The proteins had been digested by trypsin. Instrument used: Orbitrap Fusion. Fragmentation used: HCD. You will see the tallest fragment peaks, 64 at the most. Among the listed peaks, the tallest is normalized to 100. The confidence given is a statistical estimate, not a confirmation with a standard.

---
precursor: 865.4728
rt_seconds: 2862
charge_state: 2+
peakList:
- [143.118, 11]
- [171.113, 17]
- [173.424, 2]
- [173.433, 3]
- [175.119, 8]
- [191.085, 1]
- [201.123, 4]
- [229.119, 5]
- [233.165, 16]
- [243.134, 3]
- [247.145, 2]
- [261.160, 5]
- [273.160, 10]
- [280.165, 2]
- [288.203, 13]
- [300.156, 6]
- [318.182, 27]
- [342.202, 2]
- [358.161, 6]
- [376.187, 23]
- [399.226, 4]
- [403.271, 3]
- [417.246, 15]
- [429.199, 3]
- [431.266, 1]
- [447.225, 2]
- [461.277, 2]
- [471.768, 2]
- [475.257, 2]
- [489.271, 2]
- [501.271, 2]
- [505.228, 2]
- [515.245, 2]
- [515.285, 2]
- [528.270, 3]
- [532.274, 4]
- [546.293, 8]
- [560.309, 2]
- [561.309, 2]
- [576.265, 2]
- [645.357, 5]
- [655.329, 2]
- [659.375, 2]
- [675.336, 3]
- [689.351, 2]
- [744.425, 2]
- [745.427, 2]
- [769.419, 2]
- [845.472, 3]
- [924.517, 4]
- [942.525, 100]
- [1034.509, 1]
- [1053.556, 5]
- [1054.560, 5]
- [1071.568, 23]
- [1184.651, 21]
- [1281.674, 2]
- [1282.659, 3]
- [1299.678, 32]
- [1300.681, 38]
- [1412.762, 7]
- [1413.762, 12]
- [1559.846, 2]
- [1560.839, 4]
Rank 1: AVFIDLEPTVIDEIR [very high, 99%]
Formula: C79H128N18O25 | Calculated mass: 1728.9298 Da | Error: +0.7 ppm | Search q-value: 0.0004 | Precursor neutral mass: 1728.931 Da
Annotated peaks: 143.118 a2 | 171.113 b2 | 175.119 y1 | 201.123 int(TV) | 229.119 int(ID) | 233.165 int(FI-CO) | 243.134 int(LE) | 247.145 int(VF) | 261.160 int(FI) | 288.203 y2 | 318.182 b3 | 342.202 int(IDL) | 358.161 int(DLE) | 376.187 int(FID) | 403.271 a4 | 417.246 y3 | 431.266 b4 | 471.768 y8++ | 475.257 int(VFID) | 489.271 int(FIDL) | 515.245 y4-NH3 | 532.274 y4 | 546.293 b5 | 645.357 y5 | 655.329 int(PTVIDE) | 659.375 b6 | 744.425 y6 | 845.472 y7 | 924.517 y8-H2O | 942.525 y8 | 1053.556 y9-H2O | 1054.560 y9-H2O isotope | 1071.568 y9 | 1184.651 y10 | 1281.674 y11-H2O | 1282.659 y11-NH3 | 1299.678 y11 | 1300.681 y11 isotope | 1412.762 y12 | 1413.762 y12 isotope | 1559.846 y13